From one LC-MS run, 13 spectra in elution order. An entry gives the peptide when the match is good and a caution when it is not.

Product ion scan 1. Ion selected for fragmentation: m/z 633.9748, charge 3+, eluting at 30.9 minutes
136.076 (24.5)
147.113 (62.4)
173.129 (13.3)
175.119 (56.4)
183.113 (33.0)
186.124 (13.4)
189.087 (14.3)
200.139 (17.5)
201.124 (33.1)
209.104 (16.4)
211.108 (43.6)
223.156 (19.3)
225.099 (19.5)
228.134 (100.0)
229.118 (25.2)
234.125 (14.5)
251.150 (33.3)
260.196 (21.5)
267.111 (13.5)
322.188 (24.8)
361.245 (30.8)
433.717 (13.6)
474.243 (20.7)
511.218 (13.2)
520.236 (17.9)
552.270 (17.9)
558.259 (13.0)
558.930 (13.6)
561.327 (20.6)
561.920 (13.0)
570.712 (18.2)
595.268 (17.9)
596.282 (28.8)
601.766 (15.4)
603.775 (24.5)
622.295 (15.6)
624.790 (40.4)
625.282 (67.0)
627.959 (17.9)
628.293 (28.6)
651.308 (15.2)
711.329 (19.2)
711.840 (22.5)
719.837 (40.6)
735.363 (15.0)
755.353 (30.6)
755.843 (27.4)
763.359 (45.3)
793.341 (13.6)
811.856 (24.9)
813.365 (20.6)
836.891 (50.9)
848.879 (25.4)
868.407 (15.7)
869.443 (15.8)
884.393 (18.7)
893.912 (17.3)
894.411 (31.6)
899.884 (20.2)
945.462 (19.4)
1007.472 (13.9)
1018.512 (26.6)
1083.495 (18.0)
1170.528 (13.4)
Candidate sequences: unidentified

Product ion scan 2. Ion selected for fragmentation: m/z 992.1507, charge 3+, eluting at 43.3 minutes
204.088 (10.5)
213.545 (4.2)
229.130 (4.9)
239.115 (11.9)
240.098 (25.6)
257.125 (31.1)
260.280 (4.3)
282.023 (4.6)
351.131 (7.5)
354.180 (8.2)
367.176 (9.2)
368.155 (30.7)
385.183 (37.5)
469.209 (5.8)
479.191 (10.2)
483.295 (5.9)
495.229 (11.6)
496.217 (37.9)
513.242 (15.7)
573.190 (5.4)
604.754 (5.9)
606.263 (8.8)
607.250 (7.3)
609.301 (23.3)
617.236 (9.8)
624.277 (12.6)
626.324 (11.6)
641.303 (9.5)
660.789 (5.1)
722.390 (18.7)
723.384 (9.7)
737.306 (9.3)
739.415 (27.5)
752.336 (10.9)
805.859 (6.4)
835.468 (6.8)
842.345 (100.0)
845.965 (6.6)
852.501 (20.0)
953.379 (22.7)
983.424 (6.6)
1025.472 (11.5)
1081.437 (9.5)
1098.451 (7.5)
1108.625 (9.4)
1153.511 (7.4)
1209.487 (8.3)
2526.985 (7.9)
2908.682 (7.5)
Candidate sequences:
* QQQQLLIQQQQQQQQQQPQQN[+0.9840]HMS | 60%
* QQQQLLIQQQQQQQQQQPQQ[+0.9840]NHMS | 25%
Peak labels for the first candidate: 229.130 -> a2+ | 239.115 -> b2-H2O+ | 240.098 -> b2-NH3+ | 257.125 -> b2+ | 354.180 -> internal QQP | 367.176 -> b3-H2O+ | 368.155 -> b3-NH3+ | 385.183 -> b3+ | 483.295 -> internal QQLL | 495.229 -> b4-H2O+ | 496.217 -> b4-NH3+ | 513.242 -> b4+ | 604.754 -> y10-H2O++ | 606.263 -> internal PQQN[+0.9840]H | 609.301 -> b5-NH3+ | 617.236 -> y5+ | 626.324 -> b5+ | 722.390 -> b6-NH3+ | 737.306 -> internal PQQN[+0.9840]HM | 739.415 -> b6+ | 805.859 -> y13++ | 835.468 -> b7-NH3+ | 842.345 -> y7+ | 852.501 -> b7+ | 953.379 -> y8-NH3+ | 1081.437 -> y9-NH3+ | 1098.451 -> y9+ | 1108.625 -> b9+ | 1209.487 -> y10-NH3+

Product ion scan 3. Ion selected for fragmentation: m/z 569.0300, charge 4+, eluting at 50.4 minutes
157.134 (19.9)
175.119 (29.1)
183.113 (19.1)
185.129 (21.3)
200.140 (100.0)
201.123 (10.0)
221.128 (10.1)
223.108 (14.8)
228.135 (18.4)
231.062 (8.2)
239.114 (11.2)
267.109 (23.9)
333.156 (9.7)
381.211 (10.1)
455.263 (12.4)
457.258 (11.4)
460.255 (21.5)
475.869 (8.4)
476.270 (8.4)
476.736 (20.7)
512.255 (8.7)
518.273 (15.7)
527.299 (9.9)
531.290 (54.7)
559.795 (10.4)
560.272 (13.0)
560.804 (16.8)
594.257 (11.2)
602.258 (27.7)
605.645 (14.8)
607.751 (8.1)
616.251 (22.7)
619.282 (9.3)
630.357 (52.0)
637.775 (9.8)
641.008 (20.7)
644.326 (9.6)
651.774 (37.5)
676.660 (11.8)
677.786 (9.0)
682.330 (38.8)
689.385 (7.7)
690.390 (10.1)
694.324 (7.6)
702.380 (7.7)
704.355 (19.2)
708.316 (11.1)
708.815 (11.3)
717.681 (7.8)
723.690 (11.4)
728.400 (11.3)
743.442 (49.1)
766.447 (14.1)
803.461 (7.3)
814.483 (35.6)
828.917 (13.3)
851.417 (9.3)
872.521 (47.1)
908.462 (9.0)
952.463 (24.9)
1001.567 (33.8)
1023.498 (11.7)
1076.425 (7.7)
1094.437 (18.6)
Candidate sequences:
* NIDDGTSDRPYSHALVAGIDR at M+1 | 60%
* NIDDGTSDR[+0.9840]PYSHALVAGIDR | 20%
* N[+0.9840]IDDGTSDRPYSHALVAGIDR | 10%
Peak labels for the first candidate: 175.119 -> y1+ | 200.140 -> a2+ | 228.135 -> b2+ | 460.255 -> y4+ | 476.270 -> y9++ | 531.290 -> y5+ | 605.645 -> y17+++ | 630.357 -> y6+ | 682.330 -> y19+++ | 743.442 -> y7+ | 814.483 -> y8+

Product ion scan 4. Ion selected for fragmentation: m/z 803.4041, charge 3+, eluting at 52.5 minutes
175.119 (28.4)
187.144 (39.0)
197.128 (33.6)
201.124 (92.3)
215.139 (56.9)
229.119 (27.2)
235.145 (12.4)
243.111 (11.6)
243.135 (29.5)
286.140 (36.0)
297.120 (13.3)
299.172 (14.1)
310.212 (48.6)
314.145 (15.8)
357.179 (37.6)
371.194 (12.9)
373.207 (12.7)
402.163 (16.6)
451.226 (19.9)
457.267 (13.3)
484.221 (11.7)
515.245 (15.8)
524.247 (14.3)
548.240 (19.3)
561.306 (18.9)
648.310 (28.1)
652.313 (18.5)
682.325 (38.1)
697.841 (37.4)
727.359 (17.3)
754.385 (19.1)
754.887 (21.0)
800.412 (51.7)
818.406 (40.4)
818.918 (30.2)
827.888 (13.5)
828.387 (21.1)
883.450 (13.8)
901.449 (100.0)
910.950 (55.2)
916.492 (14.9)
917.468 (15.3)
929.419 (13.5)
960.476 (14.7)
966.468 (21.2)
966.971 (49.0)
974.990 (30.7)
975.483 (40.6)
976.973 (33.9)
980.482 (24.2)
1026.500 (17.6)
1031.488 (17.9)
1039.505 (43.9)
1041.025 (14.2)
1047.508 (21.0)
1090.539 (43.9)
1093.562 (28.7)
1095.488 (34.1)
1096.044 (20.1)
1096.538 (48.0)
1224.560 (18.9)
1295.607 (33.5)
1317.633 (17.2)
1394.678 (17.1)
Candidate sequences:
* DLGAVAQVHAEN[+0.9840]GDIVEEEQKR | 75%
Peak labels: 175.119 -> y1+ | 201.124 -> a2+ | 229.119 -> b2+ | 286.140 -> b3+ | 299.172 -> internal VAQ | 357.179 -> b4+ | 515.245 -> internal EEQK | 727.359 -> y20+++ | 818.406 -> y6+ | 827.888 -> y14++ | 828.387 -> y14++ iso1 | 917.468 -> y7+ | 976.973 -> y17++ | 1026.500 -> y18++ | 1090.539 -> y20++ | 1317.633 -> y11+

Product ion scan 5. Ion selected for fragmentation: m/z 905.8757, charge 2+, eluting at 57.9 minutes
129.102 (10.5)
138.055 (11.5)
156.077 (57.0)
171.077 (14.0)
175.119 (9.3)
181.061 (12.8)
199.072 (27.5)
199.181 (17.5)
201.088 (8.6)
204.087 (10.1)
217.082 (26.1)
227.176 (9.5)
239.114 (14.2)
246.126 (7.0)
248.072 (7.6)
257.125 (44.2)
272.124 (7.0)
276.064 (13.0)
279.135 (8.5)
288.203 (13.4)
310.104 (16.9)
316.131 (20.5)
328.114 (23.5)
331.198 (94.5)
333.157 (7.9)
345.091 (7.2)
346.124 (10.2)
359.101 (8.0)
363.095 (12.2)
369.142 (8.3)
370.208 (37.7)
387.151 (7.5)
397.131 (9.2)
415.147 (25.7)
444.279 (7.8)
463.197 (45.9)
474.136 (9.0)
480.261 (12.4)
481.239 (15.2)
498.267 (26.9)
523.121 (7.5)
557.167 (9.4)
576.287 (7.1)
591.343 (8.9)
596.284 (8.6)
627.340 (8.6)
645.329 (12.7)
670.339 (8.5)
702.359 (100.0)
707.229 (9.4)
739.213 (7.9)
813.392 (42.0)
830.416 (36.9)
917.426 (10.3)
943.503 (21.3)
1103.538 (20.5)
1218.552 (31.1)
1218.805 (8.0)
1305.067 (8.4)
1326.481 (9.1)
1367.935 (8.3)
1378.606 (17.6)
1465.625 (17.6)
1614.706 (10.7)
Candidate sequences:
* ESESC[+57.0215]DC[+57.0215]LQGFQLTH | 99%
Calculated mass: 1809.7298 Da
Precursor error: +3.9 ppm
Bond coverage: 12 of 14
Peak labels: 156.077 -> y1+ | 199.072 -> b2-H2O+ | 217.082 -> b2+ | 239.114 -> y2-H2O+ | 248.072 -> internal SC[+57.0215] | 257.125 -> y2+ | 276.064 -> internal C[+57.0215]D | 328.114 -> b3-H2O+ | 333.157 -> internal QGF | 346.124 -> b3+ | 363.095 -> internal SC[+57.0215]D | 370.208 -> y3+ | 415.147 -> b4-H2O+ | 480.261 -> y4-H2O+ | 481.239 -> y4-NH3+ | 498.267 -> y4+ | 645.329 -> y5+ | 702.359 -> y6+ | 813.392 -> y7-NH3+ | 830.416 -> y7+ | 943.503 -> y8+ | 1103.538 -> y9+ | 1218.552 -> y10+ | 1465.625 -> y12+

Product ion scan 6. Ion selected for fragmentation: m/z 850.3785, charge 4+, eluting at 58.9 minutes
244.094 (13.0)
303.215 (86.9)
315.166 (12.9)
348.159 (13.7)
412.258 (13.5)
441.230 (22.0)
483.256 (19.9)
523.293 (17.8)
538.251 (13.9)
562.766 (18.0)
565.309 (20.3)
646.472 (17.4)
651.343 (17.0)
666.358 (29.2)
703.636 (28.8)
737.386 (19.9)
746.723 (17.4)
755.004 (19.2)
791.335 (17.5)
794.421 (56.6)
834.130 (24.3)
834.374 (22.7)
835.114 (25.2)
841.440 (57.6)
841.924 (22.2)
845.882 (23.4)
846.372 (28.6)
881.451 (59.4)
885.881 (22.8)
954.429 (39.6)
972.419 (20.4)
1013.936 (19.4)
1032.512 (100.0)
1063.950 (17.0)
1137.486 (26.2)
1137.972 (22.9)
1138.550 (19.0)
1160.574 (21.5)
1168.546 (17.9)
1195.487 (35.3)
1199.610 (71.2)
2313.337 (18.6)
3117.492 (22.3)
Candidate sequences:
* M[+15.9949]TVAHMWFDN[+0.9840]QIHEADTTEDQSGATFDKR | 45%
* M[+15.9949]TVAHMWFDNQ[+0.9840]IHEADTTEDQSGATFDKR | 20%
* MTVAHM[+15.9949]WFDN[+0.9840]QIHEADTTEDQSGATFDKR | 5%
* M[+15.9949]TVAHMWFDNQIHEADTTEDQSGATFDKR at M+1 | 5%
Peak labels for the first candidate: 244.094 -> internal N[+0.9840]Q | 303.215 -> y2+ | 348.159 -> b3+ | 441.230 -> y8++ | 538.251 -> b5-H2O+ | 562.766 -> y10++ | 565.309 -> y4+ | 666.358 -> y5+ | 737.386 -> y6+ | 794.421 -> y7+ | 834.374 -> precursor-CH4SO++++ | 845.882 -> precursor-H2O++++ | 881.451 -> y8+ | 885.881 -> y16++ | 954.429 -> y17++ | 972.419 -> b16++ | 1013.936 -> b17-H2O++ | 1137.972 -> b19++ | 1195.487 -> b20++

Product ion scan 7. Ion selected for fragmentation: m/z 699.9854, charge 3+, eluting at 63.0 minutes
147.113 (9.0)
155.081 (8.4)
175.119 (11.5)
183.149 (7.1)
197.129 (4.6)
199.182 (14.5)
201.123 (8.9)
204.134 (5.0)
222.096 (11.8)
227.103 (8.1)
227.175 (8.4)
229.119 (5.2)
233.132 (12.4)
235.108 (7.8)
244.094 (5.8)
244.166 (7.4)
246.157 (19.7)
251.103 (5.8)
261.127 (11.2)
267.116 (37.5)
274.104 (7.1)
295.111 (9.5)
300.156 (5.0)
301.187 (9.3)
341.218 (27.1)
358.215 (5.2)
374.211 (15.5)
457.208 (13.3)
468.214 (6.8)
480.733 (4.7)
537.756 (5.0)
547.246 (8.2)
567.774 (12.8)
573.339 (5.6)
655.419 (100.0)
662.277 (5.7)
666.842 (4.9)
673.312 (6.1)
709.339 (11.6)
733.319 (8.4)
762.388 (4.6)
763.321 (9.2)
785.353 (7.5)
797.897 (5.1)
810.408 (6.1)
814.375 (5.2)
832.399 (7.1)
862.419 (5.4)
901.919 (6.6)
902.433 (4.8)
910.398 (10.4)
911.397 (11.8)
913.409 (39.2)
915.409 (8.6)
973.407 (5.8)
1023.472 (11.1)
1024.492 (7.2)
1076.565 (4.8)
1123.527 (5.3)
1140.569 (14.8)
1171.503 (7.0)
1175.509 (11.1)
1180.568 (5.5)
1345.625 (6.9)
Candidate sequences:
* MYSADLAAVDFQHASEDAR at M+1 | 85%
Calculated mass: 2095.9269 Da
Bond coverage: 7 of 18
Peak labels: 175.119 -> y1+ | 246.157 -> y2+ | 267.116 -> a2+ | 274.104 -> internal SAD | 295.111 -> b2+ | 300.156 -> internal ADL | 457.208 -> y8++ | 673.312 -> y12++ | 785.353 -> y7+ | 814.375 -> y15-NH3++ | 901.919 -> y17++ | 913.409 -> y8+ | 1175.509 -> y10+ | 1345.625 -> y12+

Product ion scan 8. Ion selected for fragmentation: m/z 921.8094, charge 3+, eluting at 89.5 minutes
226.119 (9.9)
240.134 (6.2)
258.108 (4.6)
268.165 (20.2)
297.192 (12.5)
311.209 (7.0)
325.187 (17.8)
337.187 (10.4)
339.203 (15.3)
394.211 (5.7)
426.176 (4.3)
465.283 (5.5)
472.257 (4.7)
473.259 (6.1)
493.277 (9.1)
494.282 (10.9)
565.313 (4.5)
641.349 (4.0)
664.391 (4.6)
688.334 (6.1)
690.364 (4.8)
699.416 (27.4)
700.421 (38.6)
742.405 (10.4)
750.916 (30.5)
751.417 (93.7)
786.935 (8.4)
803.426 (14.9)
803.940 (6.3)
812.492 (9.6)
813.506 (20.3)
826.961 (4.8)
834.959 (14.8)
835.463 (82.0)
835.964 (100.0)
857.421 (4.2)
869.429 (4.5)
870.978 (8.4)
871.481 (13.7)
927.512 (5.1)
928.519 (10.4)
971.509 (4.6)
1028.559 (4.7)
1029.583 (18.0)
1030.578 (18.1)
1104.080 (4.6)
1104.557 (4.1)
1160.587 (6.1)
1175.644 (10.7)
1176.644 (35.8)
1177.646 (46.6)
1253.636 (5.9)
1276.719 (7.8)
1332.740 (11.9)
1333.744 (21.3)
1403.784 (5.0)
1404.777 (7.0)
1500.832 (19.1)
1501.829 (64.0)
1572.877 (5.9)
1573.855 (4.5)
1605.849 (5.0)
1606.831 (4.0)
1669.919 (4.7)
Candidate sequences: no reliable match

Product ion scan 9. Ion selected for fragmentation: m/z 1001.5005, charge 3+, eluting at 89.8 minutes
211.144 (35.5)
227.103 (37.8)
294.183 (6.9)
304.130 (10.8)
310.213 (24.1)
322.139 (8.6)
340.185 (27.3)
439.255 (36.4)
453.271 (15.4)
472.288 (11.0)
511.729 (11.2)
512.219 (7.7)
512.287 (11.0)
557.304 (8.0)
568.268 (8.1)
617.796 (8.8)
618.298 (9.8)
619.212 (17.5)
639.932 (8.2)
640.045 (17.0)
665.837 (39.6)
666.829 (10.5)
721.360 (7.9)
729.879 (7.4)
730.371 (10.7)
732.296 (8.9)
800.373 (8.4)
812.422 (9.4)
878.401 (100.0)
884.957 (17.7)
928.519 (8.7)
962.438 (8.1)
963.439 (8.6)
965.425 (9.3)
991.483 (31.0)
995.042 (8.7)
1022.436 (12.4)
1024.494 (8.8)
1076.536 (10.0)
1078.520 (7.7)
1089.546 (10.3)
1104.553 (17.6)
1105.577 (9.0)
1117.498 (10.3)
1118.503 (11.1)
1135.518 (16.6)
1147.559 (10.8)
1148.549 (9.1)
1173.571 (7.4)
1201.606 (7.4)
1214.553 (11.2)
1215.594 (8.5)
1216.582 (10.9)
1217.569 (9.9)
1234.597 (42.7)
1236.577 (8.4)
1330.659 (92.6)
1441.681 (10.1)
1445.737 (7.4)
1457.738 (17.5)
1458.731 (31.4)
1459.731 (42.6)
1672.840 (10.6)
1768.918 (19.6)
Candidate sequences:
* YASIC[+57.0215]QQNGIVPIVEPEILPD[-18.0106]GDHDLK | 20%
* YASIC[+57.0215]QQNGIVPIVEPEILPDGD[-18.0106]HDLK | 15%
Peak labels for the first candidate: 211.144 -> internal PI | 227.103 -> internal EP | 304.130 -> b3-H2O+ | 310.213 -> internal IVP | 322.139 -> b3+ | 340.185 -> internal PEI | 439.255 -> internal PIVE | 453.271 -> internal PEIL | 512.287 -> y4+ | 619.212 -> internal PD[-18.0106]GDHD | 665.837 -> y12++ | 721.360 -> y13-H2O++ | 730.371 -> y13++ | 878.401 -> y8+ | 884.957 -> y16++ | 965.425 -> b8+ | 991.483 -> y9+ | 1022.436 -> b9+ | 1104.553 -> y10+ | 1117.498 -> b10-H2O+ | 1118.503 -> b10-NH3+ | 1135.518 -> b10+ | 1215.594 -> y11-H2O+ | 1216.582 -> b11-H2O+ | 1217.569 -> b11-NH3+ | 1234.597 -> b11+ | 1330.659 -> y12+ | 1441.681 -> y13-H2O+ | 1459.731 -> y13+ | 1672.840 -> b15+ | 1768.918 -> y16+

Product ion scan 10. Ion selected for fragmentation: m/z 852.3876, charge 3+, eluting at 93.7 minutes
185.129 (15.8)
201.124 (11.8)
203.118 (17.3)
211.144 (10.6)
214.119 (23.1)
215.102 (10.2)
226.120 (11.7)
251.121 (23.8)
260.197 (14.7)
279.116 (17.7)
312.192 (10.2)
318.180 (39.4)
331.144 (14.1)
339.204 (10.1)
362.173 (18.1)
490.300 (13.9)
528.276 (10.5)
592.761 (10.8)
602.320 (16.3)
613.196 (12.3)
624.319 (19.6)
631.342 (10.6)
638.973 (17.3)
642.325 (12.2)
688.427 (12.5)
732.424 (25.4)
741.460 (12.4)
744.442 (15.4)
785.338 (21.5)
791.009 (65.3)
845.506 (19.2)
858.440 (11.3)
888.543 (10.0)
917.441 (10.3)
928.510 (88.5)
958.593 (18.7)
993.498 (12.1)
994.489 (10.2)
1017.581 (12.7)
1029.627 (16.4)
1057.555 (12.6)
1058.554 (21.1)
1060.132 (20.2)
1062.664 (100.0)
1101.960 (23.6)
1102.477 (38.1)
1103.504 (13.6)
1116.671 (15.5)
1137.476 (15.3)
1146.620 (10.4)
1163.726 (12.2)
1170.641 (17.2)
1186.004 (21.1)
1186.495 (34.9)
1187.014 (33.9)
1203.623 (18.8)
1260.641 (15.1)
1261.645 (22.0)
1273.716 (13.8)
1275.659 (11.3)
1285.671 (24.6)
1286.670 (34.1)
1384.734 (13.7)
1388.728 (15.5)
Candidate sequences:
* AIPAGC[+57.0215]GDEEEEEEESILDTVLK with a sodium ion in place of a proton (+21.982 Da) (unlocalised) | 40%
Peak labels: 185.129 -> b2+ | 260.197 -> y2+ | 688.427 -> y6+ | 791.009 -> y21+++ | 888.543 -> y8+ | 1017.581 -> y9+ | 1101.960 -> y19++ | 1137.476 -> y20++ | 1146.620 -> y10+ | 1186.004 -> y21++ | 1275.659 -> y11+

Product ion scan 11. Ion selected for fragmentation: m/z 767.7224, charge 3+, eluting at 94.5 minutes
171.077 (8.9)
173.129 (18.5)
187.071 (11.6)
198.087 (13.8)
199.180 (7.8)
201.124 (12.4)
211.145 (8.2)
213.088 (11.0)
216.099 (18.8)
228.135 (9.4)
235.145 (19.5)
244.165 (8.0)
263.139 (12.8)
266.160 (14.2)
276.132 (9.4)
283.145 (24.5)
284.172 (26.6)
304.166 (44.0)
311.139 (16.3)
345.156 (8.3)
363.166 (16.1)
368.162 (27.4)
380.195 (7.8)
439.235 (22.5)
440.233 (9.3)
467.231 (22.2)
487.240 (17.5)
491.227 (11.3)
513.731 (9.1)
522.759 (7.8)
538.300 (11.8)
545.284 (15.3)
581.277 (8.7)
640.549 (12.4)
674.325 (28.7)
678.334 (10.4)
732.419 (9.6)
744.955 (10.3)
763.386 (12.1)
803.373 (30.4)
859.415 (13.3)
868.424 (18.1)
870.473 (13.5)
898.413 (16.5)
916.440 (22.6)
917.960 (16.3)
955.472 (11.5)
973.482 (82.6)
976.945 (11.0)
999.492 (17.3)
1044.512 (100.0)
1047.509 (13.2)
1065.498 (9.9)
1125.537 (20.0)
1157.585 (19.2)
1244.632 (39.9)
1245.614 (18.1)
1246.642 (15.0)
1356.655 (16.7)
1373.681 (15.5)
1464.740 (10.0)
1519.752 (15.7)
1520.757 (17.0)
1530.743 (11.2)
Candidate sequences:
* VGFYVNTFQ[+0.9840]SIAGLEENFHK | 70%
* VGFYVN[+0.9840]TFQSIAGLEENFHK | 15%
* VGFYVNTFQSIAGLEENFHK at M+1 | 5%
Peak labels for the first candidate: 173.129 -> internal SI-CO | 198.087 -> internal NT-H2O | 201.124 -> internal SI | 216.099 -> internal NT | 235.145 -> internal YV-CO | 263.139 -> internal YV | 266.160 -> y2-H2O+ | 283.145 -> internal FY-CO | 284.172 -> y2+ | 304.166 -> b3+ | 311.139 -> internal FY | 345.156 -> internal NTF-H2O | 363.166 -> internal NTF | 368.162 -> internal GFY | 439.235 -> a4+ | 467.231 -> b4+ | 487.240 -> y8++ | 522.759 -> y9++ | 545.284 -> y4+ | 674.325 -> y5+ | 678.334 -> y12-H2O++ | 763.386 -> b7-H2O+ | 803.373 -> y6+ | 859.415 -> y15-H2O++ | 868.424 -> y15++ | 916.440 -> y7+ | 917.960 -> y16++ | 955.472 -> y8-H2O+ | 973.482 -> y8+ | 999.492 -> y17++ | 1044.512 -> y9+ | 1157.585 -> y10+ | 1244.632 -> y11+ | 1356.655 -> y12-NH3+ | 1373.681 -> y12+ | 1520.757 -> y13+

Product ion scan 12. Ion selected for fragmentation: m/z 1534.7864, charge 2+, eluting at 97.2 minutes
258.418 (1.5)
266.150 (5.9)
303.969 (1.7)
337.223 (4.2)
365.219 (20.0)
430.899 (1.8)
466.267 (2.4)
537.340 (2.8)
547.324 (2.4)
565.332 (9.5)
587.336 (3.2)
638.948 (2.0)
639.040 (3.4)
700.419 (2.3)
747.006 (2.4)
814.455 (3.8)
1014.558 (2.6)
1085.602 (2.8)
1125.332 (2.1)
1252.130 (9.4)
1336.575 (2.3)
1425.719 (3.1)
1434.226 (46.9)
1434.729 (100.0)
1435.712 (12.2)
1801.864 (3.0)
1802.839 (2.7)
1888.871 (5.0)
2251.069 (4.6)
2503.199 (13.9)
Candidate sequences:
* TVPPAVPGVTFLSGGQSEEEASLNLNAINR at M+1 | 90%
Calculated mass: 3066.5622 Da
Bond coverage: 10 of 29
Peak labels: 266.150 -> internal PPA | 365.219 -> internal VPPA | 466.267 -> b5+ | 537.340 -> a6+ | 547.324 -> b6-H2O+ | 565.332 -> b6+ | 587.336 -> y5+ | 700.419 -> y6+ | 814.455 -> y7+ | 1014.558 -> y9+ | 1085.602 -> y10+ | 1252.130 -> y24++ | 1425.719 -> y28-NH3++ | 1434.226 -> y28++ | 1434.729 -> y28++ iso1 | 1801.864 -> y17+ | 1888.871 -> y18+ | 2503.199 -> y24+

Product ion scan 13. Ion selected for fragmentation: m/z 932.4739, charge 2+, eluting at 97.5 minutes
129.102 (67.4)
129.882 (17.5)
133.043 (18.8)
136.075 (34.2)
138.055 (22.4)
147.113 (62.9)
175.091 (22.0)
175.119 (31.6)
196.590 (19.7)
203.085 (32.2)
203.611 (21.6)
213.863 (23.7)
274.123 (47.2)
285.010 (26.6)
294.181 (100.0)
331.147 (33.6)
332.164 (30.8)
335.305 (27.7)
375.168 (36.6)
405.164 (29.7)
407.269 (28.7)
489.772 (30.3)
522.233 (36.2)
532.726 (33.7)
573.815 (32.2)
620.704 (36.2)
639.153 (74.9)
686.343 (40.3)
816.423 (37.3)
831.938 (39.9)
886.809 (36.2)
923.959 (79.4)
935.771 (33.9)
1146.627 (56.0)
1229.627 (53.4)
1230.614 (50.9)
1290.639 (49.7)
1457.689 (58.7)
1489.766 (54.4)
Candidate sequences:
* MAATFIGNSTAIQELFK with a sodium ion in place of a proton (+21.982 Da); the site is not settled | 90%
Peak labels: 129.102 -> y1-H2O+ | 147.113 -> y1+ | 175.091 -> a2+ | 203.085 -> b2+ | 274.123 -> b3+ | 294.181 -> y2+ | 375.168 -> b4+ | 407.269 -> y3+ | 522.233 -> b5+ | 686.343 -> y5+ | 923.959 -> precursor-NH3++ | 1229.627 -> y11+ | 1457.689 -> b14+ | 1489.766 -> y13+

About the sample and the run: The biological material was derived from Mus musculus. Whole mouse brain lysed in SDC, reduced/alkylated, trypsin digested, HLB-SPE cleanup; Easy-nLC 1000 with 7 cm C18-AQ column, 12 or 120 min gradients, Q Exactive positive mode, top-15 DDA HCD. Sample conditions: material: brain tryptic digest; dose: 100 ng peptide injected. Proteins were proteolysed with trypsin. The instrument in this experiment was Q Exactive; ions were fragmented by HCD.